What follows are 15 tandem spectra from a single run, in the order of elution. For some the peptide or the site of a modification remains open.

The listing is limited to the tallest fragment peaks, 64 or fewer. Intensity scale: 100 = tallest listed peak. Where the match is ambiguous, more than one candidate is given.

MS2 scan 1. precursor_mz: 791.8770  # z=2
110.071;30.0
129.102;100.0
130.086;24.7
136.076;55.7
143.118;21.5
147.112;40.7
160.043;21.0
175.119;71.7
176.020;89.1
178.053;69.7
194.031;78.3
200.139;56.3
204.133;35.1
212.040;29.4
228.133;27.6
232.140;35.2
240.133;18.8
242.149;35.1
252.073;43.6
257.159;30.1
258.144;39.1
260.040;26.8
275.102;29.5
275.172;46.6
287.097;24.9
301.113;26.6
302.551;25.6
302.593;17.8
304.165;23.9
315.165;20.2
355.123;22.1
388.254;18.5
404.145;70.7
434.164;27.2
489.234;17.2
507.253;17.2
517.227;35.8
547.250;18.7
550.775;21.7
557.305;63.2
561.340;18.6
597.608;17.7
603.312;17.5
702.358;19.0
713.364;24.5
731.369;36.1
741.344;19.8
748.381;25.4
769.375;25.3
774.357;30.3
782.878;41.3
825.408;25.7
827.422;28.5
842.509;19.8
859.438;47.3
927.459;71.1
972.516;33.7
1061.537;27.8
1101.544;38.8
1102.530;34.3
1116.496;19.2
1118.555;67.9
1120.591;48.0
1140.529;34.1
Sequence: SSGSYEIQQASGNVR 90%
PTMs: none
Mass error: +0.7 ppm
Explained peaks:
imm(Y) 136.08
y1 175.12
y2-NH3 257.16
b4-H2O 301.11
y6 603.31
y7-H2O 713.36
y7 731.37
p-H2O^2 782.88
y8 859.44
y9 972.52
y10 1101.54

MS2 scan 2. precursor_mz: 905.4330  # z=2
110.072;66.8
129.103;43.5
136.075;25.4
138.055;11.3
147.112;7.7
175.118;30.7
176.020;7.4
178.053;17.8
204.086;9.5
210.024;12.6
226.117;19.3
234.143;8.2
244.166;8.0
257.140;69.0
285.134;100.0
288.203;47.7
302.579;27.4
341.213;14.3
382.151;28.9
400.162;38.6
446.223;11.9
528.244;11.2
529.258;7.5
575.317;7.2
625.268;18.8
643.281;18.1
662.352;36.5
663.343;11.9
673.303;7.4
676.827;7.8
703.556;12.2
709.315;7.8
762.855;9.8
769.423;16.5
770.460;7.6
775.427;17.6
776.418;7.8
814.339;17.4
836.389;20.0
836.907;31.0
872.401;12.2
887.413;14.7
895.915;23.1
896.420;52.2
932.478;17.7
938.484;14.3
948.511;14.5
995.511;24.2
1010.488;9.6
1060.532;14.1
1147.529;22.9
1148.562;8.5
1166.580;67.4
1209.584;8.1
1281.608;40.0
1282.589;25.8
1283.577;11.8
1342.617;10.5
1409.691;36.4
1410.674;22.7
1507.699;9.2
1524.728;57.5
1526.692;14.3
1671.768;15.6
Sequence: HFDKDGNGYISSAELR isolated at M+1 99%
PTMs: none
Organism: Tenebrio molitor
Explained peaks:
imm(H) 110.07
imm(Y) 136.08
y1 175.12
a2 257.14
b2 285.13
y2 288.20
b3-H2O 382.15
b3 400.16
y5 575.32
b5-H2O 625.27
b5 643.28
y6 662.35
y14^2 762.86
y7 775.43
b7 814.34
y15^2 836.39
p-H2O^2 895.92
p-NH3^2 896.42
y8 938.48
y9 995.51
b10 1147.53
y11-H2O 1148.56
y11 1166.58
y12 1281.61
y13 1409.69
y14-NH3 1507.70
y14 1524.73
y15 1671.77

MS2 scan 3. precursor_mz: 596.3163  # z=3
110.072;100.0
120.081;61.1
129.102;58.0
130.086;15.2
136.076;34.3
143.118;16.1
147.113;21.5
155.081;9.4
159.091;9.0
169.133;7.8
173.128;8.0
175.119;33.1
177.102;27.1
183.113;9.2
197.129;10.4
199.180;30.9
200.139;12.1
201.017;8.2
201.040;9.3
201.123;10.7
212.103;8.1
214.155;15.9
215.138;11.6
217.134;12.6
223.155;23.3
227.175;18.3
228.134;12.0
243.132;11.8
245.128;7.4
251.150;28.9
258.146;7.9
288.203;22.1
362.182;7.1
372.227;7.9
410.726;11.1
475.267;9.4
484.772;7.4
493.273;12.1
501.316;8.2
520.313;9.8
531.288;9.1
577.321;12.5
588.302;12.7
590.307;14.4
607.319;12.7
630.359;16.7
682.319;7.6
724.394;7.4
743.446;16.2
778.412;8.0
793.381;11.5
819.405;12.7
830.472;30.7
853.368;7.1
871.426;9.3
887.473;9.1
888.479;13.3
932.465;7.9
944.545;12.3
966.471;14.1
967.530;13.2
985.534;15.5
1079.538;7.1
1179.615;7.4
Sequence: HLEINPDHSIVENLR isolated at M+1 99%
PTMs: none
Explained peaks:
imm(H) 110.07
y1 175.12
a2 223.16
b2 251.15
y2 288.20
b3-H2O 362.18
y6^2 372.23
b4-H2O 475.27
b4 493.27
y4 531.29
y10^2 590.31
b5 607.32
y5 630.36
y6 743.45
b7 819.41
y7 830.47
y8 967.53
y10 1179.62

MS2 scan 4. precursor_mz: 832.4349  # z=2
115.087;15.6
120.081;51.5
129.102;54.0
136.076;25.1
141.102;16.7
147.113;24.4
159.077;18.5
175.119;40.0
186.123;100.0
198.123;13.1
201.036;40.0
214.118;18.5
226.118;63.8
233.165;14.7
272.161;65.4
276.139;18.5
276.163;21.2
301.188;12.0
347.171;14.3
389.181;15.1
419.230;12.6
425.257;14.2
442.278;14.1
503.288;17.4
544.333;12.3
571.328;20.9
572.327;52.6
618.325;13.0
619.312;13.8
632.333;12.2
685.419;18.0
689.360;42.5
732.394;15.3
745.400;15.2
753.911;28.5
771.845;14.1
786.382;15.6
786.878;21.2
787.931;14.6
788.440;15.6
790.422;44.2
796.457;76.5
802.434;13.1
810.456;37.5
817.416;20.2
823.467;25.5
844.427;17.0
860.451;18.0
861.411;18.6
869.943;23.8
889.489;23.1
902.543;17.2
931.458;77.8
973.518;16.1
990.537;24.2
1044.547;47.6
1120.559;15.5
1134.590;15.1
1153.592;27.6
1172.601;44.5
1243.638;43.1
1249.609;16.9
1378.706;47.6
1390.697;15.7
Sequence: SALFAQINQGENITR isolated at M+2 99%
PTMs: none
Organism: Tenebrio molitor
Explained peaks:
imm(F) 120.08
b2 159.08
y1 175.12
b3 272.16
y2 276.16
int. FAQ 347.17
b4 419.23
y4 503.29
b6 618.33
y5 632.33
y6 689.36
y14^2 787.93
y7 817.42
y8 931.46
b9 973.52
y9 1044.55
y10 1172.60
y11 1243.64
y12 1390.70

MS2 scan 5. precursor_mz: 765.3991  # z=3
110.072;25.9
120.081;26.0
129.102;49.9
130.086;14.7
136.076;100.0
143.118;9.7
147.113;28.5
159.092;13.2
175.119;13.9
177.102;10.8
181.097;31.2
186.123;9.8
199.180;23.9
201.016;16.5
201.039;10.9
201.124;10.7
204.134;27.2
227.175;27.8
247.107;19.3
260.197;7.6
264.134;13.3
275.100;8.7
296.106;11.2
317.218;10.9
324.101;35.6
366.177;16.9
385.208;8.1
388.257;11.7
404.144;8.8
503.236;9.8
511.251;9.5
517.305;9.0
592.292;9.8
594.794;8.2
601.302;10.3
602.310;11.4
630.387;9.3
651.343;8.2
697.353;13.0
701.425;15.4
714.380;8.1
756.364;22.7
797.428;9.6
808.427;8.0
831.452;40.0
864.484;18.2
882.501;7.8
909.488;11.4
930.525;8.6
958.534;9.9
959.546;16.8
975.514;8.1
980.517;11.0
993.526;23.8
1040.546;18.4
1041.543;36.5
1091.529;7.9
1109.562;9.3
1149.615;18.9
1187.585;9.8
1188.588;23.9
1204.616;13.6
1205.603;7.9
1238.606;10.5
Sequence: EVHHVGKDELGVEYALEAIGK isolated at M+1 99%
PTMs: none
Organism: Tenebrio molitor
Explained peaks:
imm(H) 110.07
y1-H2O 129.10
y1-NH3 130.09
imm(Y) 136.08
y1 147.11
y2-H2O 186.12
a2 201.12
y2 204.13
y3 317.22
b3 366.18
b7-H2O^2 385.21
y4 388.26
b4 503.24
b11-H2O^2 592.29
b11^2 601.30
b5 602.31
y6 630.39
y7 701.43
y8 864.48
y9-H2O 975.51
y9 993.53
y11 1149.62

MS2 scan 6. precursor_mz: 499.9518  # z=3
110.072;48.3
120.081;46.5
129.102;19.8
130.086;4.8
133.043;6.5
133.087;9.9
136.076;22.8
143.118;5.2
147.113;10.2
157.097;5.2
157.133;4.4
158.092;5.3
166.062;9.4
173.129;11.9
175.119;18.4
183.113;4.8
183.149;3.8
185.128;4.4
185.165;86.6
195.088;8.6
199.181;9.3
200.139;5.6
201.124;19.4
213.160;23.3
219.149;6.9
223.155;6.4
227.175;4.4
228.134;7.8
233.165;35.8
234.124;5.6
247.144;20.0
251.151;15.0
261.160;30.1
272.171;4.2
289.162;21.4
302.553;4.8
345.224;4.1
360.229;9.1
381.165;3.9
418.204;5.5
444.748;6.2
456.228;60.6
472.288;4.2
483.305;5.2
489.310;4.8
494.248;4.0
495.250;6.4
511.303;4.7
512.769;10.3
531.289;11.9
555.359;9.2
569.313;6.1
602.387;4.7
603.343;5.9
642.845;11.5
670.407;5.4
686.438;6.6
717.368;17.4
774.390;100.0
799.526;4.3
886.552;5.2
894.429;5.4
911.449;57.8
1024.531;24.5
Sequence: LVFIYTSGTTGLPK isolated at M+1 25%; alternatively IVFQQQRPDLPR isolated at M+1 5%; alternatively another sequence or form 70%
Explained peaks for the first candidate:
imm(F) 120.08
y1-H2O 129.10
y1-NH3 130.09
imm(Y) 136.08
y1 147.11
a2 185.17
b2 213.16
b3 360.23
y10^2 512.77
y11^2 569.31
y12^2 642.85
y10 1024.53

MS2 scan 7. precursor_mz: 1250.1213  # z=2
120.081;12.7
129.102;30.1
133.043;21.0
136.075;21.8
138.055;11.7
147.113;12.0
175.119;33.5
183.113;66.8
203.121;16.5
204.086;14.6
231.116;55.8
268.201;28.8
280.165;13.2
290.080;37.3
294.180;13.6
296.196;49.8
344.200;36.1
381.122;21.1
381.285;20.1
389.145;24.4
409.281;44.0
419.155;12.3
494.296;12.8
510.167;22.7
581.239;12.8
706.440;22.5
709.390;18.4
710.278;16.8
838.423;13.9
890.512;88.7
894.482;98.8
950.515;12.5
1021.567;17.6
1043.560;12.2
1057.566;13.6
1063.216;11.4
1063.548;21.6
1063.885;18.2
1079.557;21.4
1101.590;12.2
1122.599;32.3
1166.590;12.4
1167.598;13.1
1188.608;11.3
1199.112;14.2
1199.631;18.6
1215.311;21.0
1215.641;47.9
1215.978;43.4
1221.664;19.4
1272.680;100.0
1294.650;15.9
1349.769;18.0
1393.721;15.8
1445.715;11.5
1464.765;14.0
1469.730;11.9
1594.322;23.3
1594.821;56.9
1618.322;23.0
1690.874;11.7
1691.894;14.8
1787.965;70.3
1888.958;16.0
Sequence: GYC(cam)EVTPPSIVQTQVEGGSTLFK isolated at M+2 98%
PTMs: carbamidomethylation on C3
Organism: Tenebrio molitor
Explained peaks:
imm(F) 120.08
y1-H2O 129.10
imm(C(cam)) 133.04
imm(Y) 136.08
y1 147.11
y2 294.18
b3 381.12
int. C(cam)EV 389.15
int. PPSIV 494.30
b4 510.17
y7 709.39
b6 710.28
y8 838.42
y17^2 894.48
y11 1166.59
y11 isotope 1167.60
y12 1294.65
y13 1393.72
y16 1690.87
y17 1787.97

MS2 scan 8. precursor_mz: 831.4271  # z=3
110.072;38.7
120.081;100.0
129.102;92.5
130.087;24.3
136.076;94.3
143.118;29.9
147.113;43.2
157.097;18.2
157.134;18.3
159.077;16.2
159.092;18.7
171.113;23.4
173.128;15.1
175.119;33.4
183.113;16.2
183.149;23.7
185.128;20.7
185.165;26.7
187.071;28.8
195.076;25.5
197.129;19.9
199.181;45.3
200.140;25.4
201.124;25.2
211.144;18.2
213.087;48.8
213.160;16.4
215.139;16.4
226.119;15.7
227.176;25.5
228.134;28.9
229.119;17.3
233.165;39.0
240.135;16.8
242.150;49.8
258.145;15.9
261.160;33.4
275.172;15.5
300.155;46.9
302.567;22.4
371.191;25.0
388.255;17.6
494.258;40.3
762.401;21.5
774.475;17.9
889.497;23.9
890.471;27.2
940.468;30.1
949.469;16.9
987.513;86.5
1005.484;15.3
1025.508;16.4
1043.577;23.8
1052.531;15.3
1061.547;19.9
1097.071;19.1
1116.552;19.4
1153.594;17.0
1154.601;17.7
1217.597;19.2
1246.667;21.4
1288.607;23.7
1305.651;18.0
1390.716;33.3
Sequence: DAIAAGIFNDLGSGSNVDVC(cam)VIRK isolated at M+1 90%
PTMs: carbamidomethylation on C20
Organism: Tenebrio molitor
Explained peaks:
imm(F) 120.08
y1-H2O 129.10
y1-NH3 130.09
y1 147.11
a2 159.08
b2 187.07
y3-NH3^2 200.14
int. LGS-H2O 240.14
int. AGI 242.15
int. LGS 258.15
b3 300.16
b4 371.19
y6 774.48
y7 889.50
y17^2 940.47
y19^2 1025.51
y20-NH3^2 1052.53
y11 1246.67
y13 1390.72

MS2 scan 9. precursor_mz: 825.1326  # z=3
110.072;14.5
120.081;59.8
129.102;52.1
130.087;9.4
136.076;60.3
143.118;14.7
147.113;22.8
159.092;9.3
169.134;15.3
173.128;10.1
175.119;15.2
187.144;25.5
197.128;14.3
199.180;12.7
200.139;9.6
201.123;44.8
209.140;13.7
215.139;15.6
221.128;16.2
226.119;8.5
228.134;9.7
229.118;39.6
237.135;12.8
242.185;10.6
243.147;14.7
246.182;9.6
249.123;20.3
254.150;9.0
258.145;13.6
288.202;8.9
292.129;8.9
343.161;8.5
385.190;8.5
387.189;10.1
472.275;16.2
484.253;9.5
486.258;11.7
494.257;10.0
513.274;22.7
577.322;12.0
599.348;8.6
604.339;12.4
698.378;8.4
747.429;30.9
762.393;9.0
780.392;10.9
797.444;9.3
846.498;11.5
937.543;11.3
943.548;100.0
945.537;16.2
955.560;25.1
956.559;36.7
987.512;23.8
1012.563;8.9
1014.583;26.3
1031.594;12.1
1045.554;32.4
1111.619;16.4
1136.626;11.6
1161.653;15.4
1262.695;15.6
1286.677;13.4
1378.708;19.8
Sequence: VETGVLKPGMVVTFAPVGLTTEVK isolated at M+1 99%
PTMs: none
Organism: Tenebrio molitor
Explained peaks:
imm(F) 120.08
y1-H2O 129.10
y1-NH3 130.09
y1 147.11
int. PV-CO 169.13
int. LT-CO 187.14
int. PV 197.13
a2 201.12
int. LT 215.14
int. TF-CO 221.13
b2 229.12
int. LK 242.19
y2 246.18
int. TF 249.12
int. PVG 254.15
int. TGV 258.15
int. PGMV 385.19
b4 387.19
y9^2 472.28
b5 486.26
y5 577.32
b6 599.35
y7 747.43
y8 846.50
y18^2 937.54
y9 943.55
b10 1012.56
y10 1014.58
b11 1111.62
y11 1161.65
y12 1262.70

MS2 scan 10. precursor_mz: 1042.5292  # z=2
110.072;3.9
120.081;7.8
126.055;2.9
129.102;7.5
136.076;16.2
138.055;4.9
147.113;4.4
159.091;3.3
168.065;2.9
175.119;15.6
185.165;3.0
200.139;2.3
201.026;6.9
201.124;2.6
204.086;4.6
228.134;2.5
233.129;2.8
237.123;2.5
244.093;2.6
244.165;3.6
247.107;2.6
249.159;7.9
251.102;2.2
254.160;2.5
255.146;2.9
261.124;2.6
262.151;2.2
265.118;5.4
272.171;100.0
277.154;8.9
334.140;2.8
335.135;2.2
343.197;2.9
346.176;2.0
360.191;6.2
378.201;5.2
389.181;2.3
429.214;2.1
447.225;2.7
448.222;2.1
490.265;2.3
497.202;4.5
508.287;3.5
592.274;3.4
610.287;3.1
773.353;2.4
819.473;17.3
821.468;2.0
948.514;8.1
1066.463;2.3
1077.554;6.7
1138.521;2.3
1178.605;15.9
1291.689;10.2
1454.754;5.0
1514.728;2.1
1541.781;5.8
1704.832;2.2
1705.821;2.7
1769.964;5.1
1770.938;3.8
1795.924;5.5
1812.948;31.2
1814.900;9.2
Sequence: IYTYSYLTEEPTLGYLR isolated at M+2 99%
PTMs: none
Organism: Tenebrio molitor
Explained peaks:
imm(Y) 136.08
y1 175.12
a2 249.16
b2 277.15
b3-H2O 360.19
b3 378.20
y4 508.29
b5-H2O 610.29
b6-H2O 773.35
y7 819.47
y8 948.51
y9 1077.55
y10 1178.61
y11 1291.69
y12 1454.75
y13 1541.78
y14 1704.83
y14 isotope 1705.82

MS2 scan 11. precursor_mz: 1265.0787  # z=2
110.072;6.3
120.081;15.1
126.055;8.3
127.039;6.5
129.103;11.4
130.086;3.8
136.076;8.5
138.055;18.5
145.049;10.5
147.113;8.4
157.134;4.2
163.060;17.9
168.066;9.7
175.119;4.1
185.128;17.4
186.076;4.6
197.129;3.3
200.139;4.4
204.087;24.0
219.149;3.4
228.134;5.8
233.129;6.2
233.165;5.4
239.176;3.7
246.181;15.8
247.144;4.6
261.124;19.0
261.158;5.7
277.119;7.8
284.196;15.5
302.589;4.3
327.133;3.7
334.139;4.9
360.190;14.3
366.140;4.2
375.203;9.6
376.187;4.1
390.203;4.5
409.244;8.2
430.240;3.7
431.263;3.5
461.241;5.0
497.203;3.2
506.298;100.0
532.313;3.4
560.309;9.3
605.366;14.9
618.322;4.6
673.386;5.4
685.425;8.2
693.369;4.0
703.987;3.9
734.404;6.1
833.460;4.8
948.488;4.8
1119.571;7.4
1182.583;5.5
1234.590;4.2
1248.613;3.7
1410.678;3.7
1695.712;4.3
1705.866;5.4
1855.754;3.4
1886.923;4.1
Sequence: ALVFELC(cam)C(cam)N(deam)DADGNDVEVPYVK isolated at M+1 65%; alternatively ALVFELC(cam)C(cam)NDADGNDVEVPYVK isolated at M+2 20%
Organism: Tenebrio molitor
Explained peaks for the first candidate:
imm(F) 120.08
y1-H2O 129.10
y1-NH3 130.09
imm(Y) 136.08
y1 147.11
a2 157.13
b2 185.13
int. VP 197.13
int. VF-CO 219.15
int. PY-CO 233.13
y2 246.18
int. VF 247.14
int. PY 261.12
int. FE 277.12
b3 284.20
int. VPY 360.19
int. VFE 376.19
int. FEL 390.20
y3 409.24
b4 431.26
y4 506.30
a5 532.31
b5 560.31
y5 605.37
b6 673.39
y6 734.40
y8 948.49
y10 1119.57
y11 1234.59
y15 1695.71
y16 1855.75

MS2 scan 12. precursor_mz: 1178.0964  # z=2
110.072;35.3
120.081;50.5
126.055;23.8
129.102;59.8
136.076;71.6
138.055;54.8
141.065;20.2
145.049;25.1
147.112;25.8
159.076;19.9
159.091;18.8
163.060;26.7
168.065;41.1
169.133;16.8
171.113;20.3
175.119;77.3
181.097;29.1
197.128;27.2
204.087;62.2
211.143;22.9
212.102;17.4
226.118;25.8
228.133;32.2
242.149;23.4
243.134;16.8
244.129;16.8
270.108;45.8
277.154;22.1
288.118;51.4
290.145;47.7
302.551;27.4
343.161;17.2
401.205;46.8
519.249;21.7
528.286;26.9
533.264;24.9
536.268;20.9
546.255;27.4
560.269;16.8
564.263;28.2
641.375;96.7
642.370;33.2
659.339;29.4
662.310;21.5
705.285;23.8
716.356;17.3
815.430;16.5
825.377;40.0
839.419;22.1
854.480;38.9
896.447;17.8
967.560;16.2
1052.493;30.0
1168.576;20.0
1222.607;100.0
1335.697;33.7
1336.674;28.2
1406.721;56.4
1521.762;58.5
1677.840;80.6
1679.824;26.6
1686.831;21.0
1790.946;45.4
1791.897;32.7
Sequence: GTELYLGVDALGLNIYEKDDR isolated at M+1 99%
PTMs: none
Organism: Tenebrio molitor
Explained peaks:
imm(Y) 136.08
b2-H2O 141.07
b2 159.08
int. LG 171.11
y1 175.12
int. LN 228.13
int. ALG 242.15
int. EL 243.13
int. KD 244.13
b3-H2O 270.11
int. LY 277.15
b3 288.12
y2 290.15
int. GVDA 343.16
b4 401.21
y4 533.26
a5 536.27
b5-H2O 546.26
b5 564.26
b6-H2O 659.34
y5 662.31
b7-H2O 716.36
b8-H2O 815.43
y6 825.38
y15^2 839.42
y8 1052.49
p-H2O^2 1168.58
y10 1222.61
y11 1335.70
y12 1406.72
y13 1521.76
y15 1677.84
y16 1790.95

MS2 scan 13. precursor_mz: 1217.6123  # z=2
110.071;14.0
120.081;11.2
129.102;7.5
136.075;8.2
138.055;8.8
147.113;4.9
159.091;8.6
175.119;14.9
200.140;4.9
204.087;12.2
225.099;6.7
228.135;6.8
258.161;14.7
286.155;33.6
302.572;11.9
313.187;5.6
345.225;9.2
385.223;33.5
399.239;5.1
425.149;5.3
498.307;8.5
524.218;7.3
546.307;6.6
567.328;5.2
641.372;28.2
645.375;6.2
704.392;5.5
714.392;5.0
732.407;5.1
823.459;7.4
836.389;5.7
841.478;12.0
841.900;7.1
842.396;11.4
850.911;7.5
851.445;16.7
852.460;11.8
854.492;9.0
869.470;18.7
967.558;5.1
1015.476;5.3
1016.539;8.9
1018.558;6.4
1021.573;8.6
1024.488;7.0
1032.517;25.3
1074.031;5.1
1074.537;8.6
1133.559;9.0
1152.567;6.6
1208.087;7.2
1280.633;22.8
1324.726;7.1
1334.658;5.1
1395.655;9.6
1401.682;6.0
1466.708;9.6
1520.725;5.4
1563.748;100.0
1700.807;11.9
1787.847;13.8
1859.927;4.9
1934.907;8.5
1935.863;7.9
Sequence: WVVLFSHPADFTPVC(cam)TTELGR isolated at M+2 99%
PTMs: carbamidomethylation on C15
Organism: Tenebrio molitor
Explained peaks:
imm(H) 110.07
imm(F) 120.08
imm(W) 159.09
y1 175.12
int. SH 225.10
a2 258.16
b2 286.16
y3 345.23
b3 385.22
b4 498.31
b5 645.38
b6-H2O 714.39
b6 732.41
y7 836.39
y15-H2O^2 841.90
y15-NH3^2 842.40
y15^2 850.91
b7 869.47
y9 1032.52
y19^2 1074.03
y19^2 isotope 1074.54
y10 1133.56
p-NH3^2 1208.09
y11 1280.63
y12 1395.66
y14 1563.75
y15 1700.81
y16 1787.85
y17 1934.91

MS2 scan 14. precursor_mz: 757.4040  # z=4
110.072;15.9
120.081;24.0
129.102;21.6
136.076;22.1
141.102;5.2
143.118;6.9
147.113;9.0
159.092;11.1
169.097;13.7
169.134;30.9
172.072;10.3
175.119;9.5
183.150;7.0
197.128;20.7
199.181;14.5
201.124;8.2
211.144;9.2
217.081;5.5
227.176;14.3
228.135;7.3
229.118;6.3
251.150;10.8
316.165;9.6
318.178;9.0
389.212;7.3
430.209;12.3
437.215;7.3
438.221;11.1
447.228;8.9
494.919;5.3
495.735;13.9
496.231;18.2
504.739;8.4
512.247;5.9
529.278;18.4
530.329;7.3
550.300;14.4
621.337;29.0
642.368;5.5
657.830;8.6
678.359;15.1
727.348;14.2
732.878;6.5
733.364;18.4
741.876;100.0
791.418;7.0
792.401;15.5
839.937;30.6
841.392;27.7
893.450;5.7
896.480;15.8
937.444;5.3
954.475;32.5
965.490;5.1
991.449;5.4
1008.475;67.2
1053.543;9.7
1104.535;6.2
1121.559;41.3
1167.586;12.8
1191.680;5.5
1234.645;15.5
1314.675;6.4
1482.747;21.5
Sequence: HLADLAGNTDIILPVPAFNVINGGSHAGNK isolated at M+1 99%
PTMs: none
Organism: Tenebrio molitor
Explained peaks:
imm(H) 110.07
imm(F) 120.08
y1-H2O 129.10
int. PA-CO 141.10
y1 147.11
int. PA 169.10
int. PV-CO 169.13
int. GN 172.07
int. LP-CO 183.15
int. PV 197.13
int. II-CO 199.18
int. DL-CO 201.12
int. LP 211.14
int. TD 217.08
int. II 227.18
int. IN 228.14
int. DL 229.12
b2 251.15
int. PAF 316.17
y3 318.18
y4 389.21
int. PAFN 430.21
b4 437.22
b9-H2O^2 438.22
b9^2 447.23
y15^3 494.92
b10-H2O^2 495.74
b10-NH3^2 496.23
b10^2 504.74
int. PAFNV 529.28
b5 550.30
b6 621.34
y13^2 657.83
b7 678.36
y8 727.35
y15-H2O^2 732.88
y15-NH3^2 733.36
y15^2 741.88
y16^2 791.42
b8 792.40
y17^2 839.94
y9 841.39
b9 893.45
y18^2 896.48
y10-NH3 937.44
y10 954.48
b10-NH3 991.45
b10 1008.48
y11 1053.54
b11-NH3 1104.54
b11 1121.56
y12 1167.59
b12 1234.65
y15 1482.75

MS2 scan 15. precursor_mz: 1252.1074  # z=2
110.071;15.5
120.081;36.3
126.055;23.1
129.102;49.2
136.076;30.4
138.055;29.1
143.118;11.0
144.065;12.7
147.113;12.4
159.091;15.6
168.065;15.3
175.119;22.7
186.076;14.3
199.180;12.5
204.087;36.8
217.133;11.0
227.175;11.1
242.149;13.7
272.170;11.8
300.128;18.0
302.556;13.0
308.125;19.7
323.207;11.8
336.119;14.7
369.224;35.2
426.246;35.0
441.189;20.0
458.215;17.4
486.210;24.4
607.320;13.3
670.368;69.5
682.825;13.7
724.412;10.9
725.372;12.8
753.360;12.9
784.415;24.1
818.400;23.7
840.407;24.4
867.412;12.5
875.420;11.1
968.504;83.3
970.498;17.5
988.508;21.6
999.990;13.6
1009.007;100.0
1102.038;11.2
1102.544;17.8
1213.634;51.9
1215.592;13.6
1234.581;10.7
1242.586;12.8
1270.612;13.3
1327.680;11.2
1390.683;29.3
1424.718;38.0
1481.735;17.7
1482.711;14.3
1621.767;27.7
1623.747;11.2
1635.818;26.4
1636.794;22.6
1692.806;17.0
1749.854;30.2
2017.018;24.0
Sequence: GGGQWPGLGGPGGPGGPQGFNPFGPPR isolated at M+1 99%
PTMs: none
Organism: Tenebrio molitor
Explained peaks:
imm(F) 120.08
imm(W) 159.09
y1 175.12
y2 272.17
b4 300.13
y3 369.22
y4 426.25
a5 458.22
b5 486.21
y6 670.37
a8 725.37
b8 753.36
y7 784.42
y17^2 818.40
b10 867.41
y19^2 875.42
y9 988.51
y22^2 1009.01
y23^2 1102.04
y23^2 isotope 1102.54
y11 1213.63
p-H2O^2 1242.59
y12 1270.61
y13 1327.68
y14 1424.72
y15 1481.74
y17 1635.82
y18 1692.81
y19 1749.85
y22 2017.02

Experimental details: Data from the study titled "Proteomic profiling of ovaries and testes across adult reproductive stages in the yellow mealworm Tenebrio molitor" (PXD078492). Organism(s): Tenebrio molitor. Sample conditions: material: ovary; time: 1 days post-eclosion. Digest: trypsin. Fragmentation: HCD; instrument: Q Exactive HF.